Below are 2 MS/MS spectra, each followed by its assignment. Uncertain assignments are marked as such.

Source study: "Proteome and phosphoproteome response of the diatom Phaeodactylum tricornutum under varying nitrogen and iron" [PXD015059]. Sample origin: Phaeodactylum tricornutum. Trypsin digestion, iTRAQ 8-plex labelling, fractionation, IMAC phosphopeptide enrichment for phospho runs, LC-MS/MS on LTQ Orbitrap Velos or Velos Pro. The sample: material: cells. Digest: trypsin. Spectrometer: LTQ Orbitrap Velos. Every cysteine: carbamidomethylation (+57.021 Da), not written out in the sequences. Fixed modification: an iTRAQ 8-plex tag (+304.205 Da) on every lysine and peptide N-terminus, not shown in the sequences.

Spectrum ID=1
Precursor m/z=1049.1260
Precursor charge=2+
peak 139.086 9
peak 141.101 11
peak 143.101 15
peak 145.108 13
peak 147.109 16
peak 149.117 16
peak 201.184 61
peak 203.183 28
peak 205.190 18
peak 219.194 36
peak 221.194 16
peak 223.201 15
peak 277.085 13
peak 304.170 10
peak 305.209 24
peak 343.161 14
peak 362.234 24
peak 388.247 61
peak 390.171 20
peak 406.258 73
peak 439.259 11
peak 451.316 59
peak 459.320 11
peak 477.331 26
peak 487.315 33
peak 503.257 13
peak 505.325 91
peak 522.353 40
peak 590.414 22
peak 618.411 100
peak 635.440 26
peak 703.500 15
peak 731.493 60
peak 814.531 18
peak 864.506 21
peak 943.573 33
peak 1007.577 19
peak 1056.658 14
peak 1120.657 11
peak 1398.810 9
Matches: {"TVLIM[Oxidation]ELINN[Deamidated]IAK": "55%", "TVLIM[Oxidation]ELIN[Deamidated]NIAK": "40%"}
Protein: ATP synthase subunit beta, chloroplastic (atpB, A0T0D2)
Position in protein: 163-175
Explained peaks, taking the likeliest candidate: internal-M[Oxidation]E at 277.085; intact tag at 305.209; internal-INN[Deamidated] at 343.161; internal-IM[Oxidation]E at 390.171; b(1) at 406.258; y(1) at 451.316; a(2) at 477.331; b(2)-H2O at 487.315; b(2) at 505.325; y(2) at 522.353; a(3) at 590.414; b(3) at 618.411; y(3) at 635.440; a(4) at 703.500; b(4) at 731.493; b(5)-CH4SO at 814.531; y(5) at 864.506; b(6)-CH4SO at 943.573; b(6) at 1007.577; b(7)-CH4SO at 1056.658; b(7) at 1120.657; b(10)-CH4SO at 1398.810

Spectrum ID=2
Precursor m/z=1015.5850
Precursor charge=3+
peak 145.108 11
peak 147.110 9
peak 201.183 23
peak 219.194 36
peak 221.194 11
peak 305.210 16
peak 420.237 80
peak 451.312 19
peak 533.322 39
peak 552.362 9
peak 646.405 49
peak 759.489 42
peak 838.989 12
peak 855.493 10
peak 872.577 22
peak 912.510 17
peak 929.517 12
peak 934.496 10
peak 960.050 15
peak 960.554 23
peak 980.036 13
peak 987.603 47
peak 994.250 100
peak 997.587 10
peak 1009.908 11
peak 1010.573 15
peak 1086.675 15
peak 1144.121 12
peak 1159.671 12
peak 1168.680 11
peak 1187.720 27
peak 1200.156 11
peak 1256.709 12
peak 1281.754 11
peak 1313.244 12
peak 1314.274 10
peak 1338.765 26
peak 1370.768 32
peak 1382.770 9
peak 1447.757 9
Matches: {"DILLLDVTPLSLGIETLGGVM[Oxidation]TK with a sodium ion in place of a proton (+21.982 Da) (unlocalised)": "90%"}
Protein: Molecular chaperone DnaK (PTTT1_LOCUS3338, A0A8J9T522)
Position in protein: 67-89
Explained peaks: intact tag at 305.210; b(1) at 420.237; y(1) at 451.312; b(2) at 533.322; y(2) at 552.362; b(3) at 646.405; b(4) at 759.489; y(5) at 855.493; b(5) at 872.577; y(6) at 912.510; y(15)²⁺ at 929.517; y(16)²⁺ at 980.036; b(6) at 987.603; precursor-CH4SO³⁺ at 994.250; precursor-NH3³⁺ at 1009.908; b(7) at 1086.675; b(8) at 1187.720; y(20)²⁺ at 1200.156; y(21)²⁺ at 1256.709; y(22)²⁺ at 1313.244; y(11) at 1447.757